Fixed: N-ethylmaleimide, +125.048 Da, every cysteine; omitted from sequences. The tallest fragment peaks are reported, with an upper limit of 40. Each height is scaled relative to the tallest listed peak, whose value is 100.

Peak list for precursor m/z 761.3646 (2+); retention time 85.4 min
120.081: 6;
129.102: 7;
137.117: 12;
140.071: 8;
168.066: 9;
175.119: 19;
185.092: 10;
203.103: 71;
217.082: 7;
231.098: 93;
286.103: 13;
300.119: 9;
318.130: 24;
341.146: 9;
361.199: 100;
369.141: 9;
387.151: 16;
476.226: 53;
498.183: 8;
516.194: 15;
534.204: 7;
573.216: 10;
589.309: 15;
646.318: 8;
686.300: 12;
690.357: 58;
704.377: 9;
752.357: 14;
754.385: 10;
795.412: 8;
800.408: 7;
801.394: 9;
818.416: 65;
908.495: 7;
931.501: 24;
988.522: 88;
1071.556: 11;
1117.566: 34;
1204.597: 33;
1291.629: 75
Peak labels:
m/z 175.119: y1
m/z 203.103: a2
m/z 217.082: internal ES
m/z 231.098: b2
m/z 300.119: b3-H2O
m/z 318.130: b3
m/z 361.199: y2
m/z 387.151: b4-H2O
m/z 476.226: y3
m/z 516.194: b5-H2O
m/z 534.204: b5
m/z 573.216: b6-H2O
m/z 589.309: y4
m/z 646.318: y11++
m/z 686.300: b7-H2O
m/z 690.357: y5
m/z 752.357: parent-H2O++
m/z 800.408: y6-H2O
m/z 801.394: y6-NH3
m/z 818.416: y6
m/z 931.501: y7
m/z 988.522: y8
m/z 1117.566: y9
m/z 1204.597: y10
m/z 1291.629: y11
Candidates:
* TESSEGLQTIDWR (prob. 99%)
Molecular formula: C64H100N18O25
Monoisotopic mass: 1520.7107 Da
Matched intensity: 86%
Backbone bonds with an ion: 11 of 12
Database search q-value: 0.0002
From protein: Signal recognition particle subunit SRP68 (Srp68, Q9VSS2)
Residues: 259-271
Organism: Drosophila melanogaster
Residues whose order the peaks leave open: T1-E2

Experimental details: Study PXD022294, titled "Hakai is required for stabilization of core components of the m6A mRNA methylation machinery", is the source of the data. The sample was sourced from Drosophila melanogaster. Conditions of this sample: strain: S2R+; material: cells; silac mix: Hakai knockdown (heavy) vs lacZ control knockdown (light), forward. Protease used: trypsin. Instrument: Q Exactive Plus (fragmentation by HCD).